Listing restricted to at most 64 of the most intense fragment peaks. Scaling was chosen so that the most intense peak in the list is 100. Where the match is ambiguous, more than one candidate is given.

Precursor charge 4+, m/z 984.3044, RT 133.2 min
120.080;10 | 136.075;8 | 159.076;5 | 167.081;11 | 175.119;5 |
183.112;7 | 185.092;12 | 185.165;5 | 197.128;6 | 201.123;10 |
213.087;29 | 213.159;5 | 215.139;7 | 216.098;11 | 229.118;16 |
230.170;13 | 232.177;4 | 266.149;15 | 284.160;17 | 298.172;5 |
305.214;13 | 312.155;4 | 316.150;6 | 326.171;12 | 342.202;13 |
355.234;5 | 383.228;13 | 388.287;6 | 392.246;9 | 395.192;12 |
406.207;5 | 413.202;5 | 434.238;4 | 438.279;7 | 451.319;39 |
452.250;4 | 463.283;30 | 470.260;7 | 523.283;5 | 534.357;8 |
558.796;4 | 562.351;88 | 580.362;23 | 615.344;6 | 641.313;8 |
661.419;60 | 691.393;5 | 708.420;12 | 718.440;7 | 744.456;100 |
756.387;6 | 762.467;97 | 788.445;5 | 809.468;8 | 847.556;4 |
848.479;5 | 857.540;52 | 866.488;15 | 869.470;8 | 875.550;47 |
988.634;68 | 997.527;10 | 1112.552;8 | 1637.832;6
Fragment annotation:
451.319: y1 +K[+304.2071]
580.362: y2 +E
708.420: y3 +Q
809.468: y4 +T
866.488: y5 +G
997.527: y6 +M
1112.552: y7 +D
1637.832: y12
392.246: b1 +[+304.2071]-S
463.283: b2 +A
562.351: b3 +V
661.419: b4 +V
762.467: b5 +T
875.550: b6 +I
988.634: b7 +I
691.393: y3-NH3
848.479: y5-H2O
744.456: b5-H2O
857.540: b6-H2O
534.357: a3
847.556: a6
159.076: internal SA
167.081: internal PS-H2O
183.112: internal VT-H2O
185.092: internal PS
185.165: internal IV-CO
197.128: internal VP
201.123: internal VT
213.087: internal PD
213.159: internal IV
215.139: internal TI
216.098: internal SQ
229.118: internal VE
266.149: internal PSV-H2O
284.160: internal PSV
312.155: internal VPD
316.150: internal DLS
326.171: internal PDL
342.202: internal IVE
383.228: internal PSVV
413.202: internal PDLS
470.260: internal QIVE
641.313: internal PDLSLD
305.214: tag ion
Shortlist:
1. [+304.2071]-SAVVTIIPSVVSASQIVELVPDLSLDMGTQEK[+304.2071] (strong)
Modified residues: a TMTpro tag on the N-terminus and a TMTpro tag on K32; Monoisotopic mass: 3933.1881 Da; Matched intensity: 88%; From protein: Copper-transporting ATPase 1 (Atp7a, Q64430); Species: Mus musculus; Measured neutral mass: 3933.188 Da; Residues whose order the peaks leave open: P8-V20, P21-L25

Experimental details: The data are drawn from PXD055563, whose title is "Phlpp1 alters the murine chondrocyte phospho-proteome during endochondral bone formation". Organism: Mus musculus. Experimental condition: material: chondrocytes; extract: total protein (unenriched); fraction: 03. Enzyme: trypsin. Analysis was carried out on Orbitrap Fusion Lumos.